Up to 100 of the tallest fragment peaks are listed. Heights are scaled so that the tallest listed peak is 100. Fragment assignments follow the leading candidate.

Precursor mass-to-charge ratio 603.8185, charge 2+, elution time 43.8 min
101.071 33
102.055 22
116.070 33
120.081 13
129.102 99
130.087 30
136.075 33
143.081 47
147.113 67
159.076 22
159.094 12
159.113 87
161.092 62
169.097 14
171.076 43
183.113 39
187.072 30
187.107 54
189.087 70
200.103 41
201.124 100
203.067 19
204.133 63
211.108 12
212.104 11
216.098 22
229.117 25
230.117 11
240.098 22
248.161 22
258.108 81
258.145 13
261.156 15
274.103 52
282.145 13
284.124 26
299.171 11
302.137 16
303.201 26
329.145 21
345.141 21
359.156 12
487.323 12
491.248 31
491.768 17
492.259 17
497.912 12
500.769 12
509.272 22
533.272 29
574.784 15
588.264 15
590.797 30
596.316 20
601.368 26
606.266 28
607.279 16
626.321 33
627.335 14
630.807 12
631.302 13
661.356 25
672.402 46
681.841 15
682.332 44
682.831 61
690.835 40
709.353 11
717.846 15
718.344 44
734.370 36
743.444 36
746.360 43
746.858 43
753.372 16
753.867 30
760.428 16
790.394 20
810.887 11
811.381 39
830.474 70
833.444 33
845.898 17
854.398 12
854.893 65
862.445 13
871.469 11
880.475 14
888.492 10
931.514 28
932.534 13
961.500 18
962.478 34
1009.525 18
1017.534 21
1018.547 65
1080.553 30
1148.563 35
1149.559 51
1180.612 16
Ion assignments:
129.102,y1-H2O
130.087,y1-NH3
147.113,y1
161.092,a2
171.076,b2-H2O
187.107,y2-NH3
189.087,b2
204.133,y2
258.108,b3-H2O
299.171,int(NAL)
303.201,y3
359.156,b4-H2O
487.323,y5
500.769,y11-H2O²⁺
588.264,b7-H2O
601.368,y6
606.266,b7
672.402,y7
743.444,y8
830.474,y9
931.514,y10
1018.547,y11
Sequence: STSTSAANALVGK (prob. 99%)
Mods: none | Chemical formula: C49H87N15O20 | Precursor error: -2.3 ppm | Intensity explained: 32% | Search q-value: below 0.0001 | Observed mass: 1205.622 Da | Order not fixed by the main ion series: S1-T2, A9-L10
Likely co-fragmented peptide: VSDAASQWEVKDGSAEK (3+), giving b3 302.137, y5 491.248, y7 734.370, y9 962.478, y10 1148.563

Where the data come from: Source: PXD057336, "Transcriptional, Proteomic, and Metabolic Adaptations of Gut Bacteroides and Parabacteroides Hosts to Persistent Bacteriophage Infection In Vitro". Proteins were proteolysed with trypsin. Instrument and fragmentation method: Orbitrap Exploris 480, HCD.